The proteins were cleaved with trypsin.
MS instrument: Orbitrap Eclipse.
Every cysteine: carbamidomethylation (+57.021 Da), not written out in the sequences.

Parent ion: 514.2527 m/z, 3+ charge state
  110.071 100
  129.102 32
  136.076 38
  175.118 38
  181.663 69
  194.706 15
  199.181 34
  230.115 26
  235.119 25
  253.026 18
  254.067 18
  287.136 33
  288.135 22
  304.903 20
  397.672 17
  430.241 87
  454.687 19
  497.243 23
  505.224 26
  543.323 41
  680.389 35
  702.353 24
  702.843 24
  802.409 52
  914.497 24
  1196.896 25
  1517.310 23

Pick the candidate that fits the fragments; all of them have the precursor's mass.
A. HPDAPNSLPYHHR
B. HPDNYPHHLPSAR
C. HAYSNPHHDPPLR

Answer: B

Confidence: confident
Fragment annotation:
| m/z | ion |
|---|---|
| 175.118 | y1 |
| 430.241 | y4 |
| 543.323 | y5 |
| 680.389 | y6 |
| 914.497 | y8 |
| 702.353 | y12++ |
| 235.119 | b2 |
| 110.071 | imm H |
| 136.076 | imm Y |